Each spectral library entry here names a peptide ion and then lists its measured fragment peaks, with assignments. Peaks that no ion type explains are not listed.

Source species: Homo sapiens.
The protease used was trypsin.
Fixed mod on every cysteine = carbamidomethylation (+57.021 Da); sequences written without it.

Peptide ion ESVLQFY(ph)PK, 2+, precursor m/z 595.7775
411.224 18 b4-H2O
429.232 19 b4
438.210 44 y6^2+
487.199 16 y3
539.290 7 b5-H2O
634.265 100 y4
745.291 58 y5-NH3
762.322 30 y5
875.411 55 y6
Confidence: 95%

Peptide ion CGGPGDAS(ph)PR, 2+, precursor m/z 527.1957
272.171 62 y2
275.078 10 b3
390.155 41 y7^2+
398.185 17 y9-H3PO4^2+
412.229 30 y4-H3PO4
418.675 9 y8^2+
438.675 9 y9-NH3^2+
439.165 12 y3
478.211 23 prec-H3PO4^2+
510.207 36 y4
518.188 25 prec-H2O^2+
544.185 11 b6
584.284 21 y6-H3PO4
625.239 26 y5
681.330 100 y7-H3PO4
682.255 21 y6
684.243 7 b8-H3PO4
738.359 8 y8-H3PO4
779.312 70 y7
795.374 27 y9-H3PO4
818.333 7 y8-H2O
836.327 29 y8
893.355 29 y9
Confidence: 99%

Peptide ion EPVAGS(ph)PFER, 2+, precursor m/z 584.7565
379.197 13 b4-H2O
422.170 12 y7^2+
451.233 13 y3
471.708 28 y8^2+
520.230 32 y9^2+
535.774 14 prec-H3PO4^2+
548.281 80 y4
575.742 9 prec-H2O^2+
617.304 12 y5-H3PO4
674.329 100 y6-H3PO4
715.283 11 y5
745.360 41 y7-H3PO4
772.304 78 y6
825.329 13 y7-H2O
843.350 19 y7
844.423 11 y8-H3PO4
942.407 25 y8
Confidence: 99%